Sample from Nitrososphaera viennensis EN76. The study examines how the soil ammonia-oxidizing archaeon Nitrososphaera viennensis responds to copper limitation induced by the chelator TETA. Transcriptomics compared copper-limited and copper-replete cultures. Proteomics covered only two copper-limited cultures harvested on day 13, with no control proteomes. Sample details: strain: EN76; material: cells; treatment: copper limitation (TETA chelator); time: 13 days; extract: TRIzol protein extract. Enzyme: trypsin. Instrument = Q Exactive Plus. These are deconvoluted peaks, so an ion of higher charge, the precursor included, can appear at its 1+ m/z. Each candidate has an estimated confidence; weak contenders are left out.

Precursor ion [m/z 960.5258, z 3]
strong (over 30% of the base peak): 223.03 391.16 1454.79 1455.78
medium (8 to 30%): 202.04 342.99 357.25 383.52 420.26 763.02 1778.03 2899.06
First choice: QFDVLIGPTMPILPFPIGEKVDDPLK - uncertain
Neutral mass: 2878.556 Da
Matched peaks: 357.25 -> y3+ | 391.16 -> b3+ | 1454.79 -> y13+ | 1778.03 -> y16+